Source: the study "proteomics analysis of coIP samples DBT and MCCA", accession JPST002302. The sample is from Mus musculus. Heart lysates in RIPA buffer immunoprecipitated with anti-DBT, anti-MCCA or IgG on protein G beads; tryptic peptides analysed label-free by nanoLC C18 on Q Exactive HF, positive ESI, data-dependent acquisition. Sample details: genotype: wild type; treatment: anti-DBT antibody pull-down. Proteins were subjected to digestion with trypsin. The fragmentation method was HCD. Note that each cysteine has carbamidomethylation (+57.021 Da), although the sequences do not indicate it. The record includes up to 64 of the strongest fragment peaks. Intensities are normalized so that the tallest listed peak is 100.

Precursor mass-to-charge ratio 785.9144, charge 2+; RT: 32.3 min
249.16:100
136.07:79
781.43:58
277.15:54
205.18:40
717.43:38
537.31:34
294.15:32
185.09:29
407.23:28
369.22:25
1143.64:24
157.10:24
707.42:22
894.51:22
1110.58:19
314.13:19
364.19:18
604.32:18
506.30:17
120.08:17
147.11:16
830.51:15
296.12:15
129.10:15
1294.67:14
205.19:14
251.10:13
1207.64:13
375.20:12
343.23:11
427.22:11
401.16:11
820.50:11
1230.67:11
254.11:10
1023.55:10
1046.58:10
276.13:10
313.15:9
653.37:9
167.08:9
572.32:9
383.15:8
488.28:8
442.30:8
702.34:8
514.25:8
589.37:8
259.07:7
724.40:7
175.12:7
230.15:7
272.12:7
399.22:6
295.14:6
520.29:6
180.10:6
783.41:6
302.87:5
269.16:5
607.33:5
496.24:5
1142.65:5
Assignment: LYSPSQ[Deamidated]IGAFVLM[Oxidation]K, probability 99%
Precursor error: +1.9 ppm
Protein: Stress-70 protein, mitochondrial (Hspa9, P38647)
Residues: 160-173
Precursor neutral mass: 1569.814 Da
Order taken from the database: L1-Y2
Peak identities: 249.16 is a(2)+; 136.07 is Imm-Y; 781.43 is y(7)+; 277.15 is b(2)+; 717.43 is y(7)-CH4SO+; 294.15 is y(2)+; 185.09 is int SP; 407.23 is y(3)+; 1143.64 is y(11)-CH4SO+; 157.10 is int SP-CO; 894.51 is y(8)+; 1110.58 is y(10)+; 314.13 is int PSQ[Deamidated]; 364.19 is b(3)+; 604.32 is y(11)++; 506.30 is y(4)+; 120.08 is Imm-F; 147.11 is y(1)+; 830.51 is y(8)-CH4SO+; 296.12 is int PSQ[Deamidated]-H2O; 129.10 is y(1)-H2O+; 1294.67 is y(12)+; 251.10 is int YS; 1207.64 is y(11)+; 375.20 is int GAFV; 343.23 is y(3)-CH4SO+; 427.22 is int PSQ[Deamidated]I; 401.16 is int SPSQ[Deamidated]; 1230.67 is y(12)-CH4SO+; 254.11 is int SPS-H2O; 1023.55 is y(9)+; 1046.58 is y(10)-CH4SO+; 276.13 is y(2)-H2O+; 653.37 is y(5)+; 167.08 is int SP-H2O; 572.32 is y(11)-CH4SO++; 442.30 is y(4)-CH4SO+; 589.37 is y(5)-CH4SO+; 724.40 is y(6)+; 230.15 is y(2)-CH4SO+; 272.12 is int SPS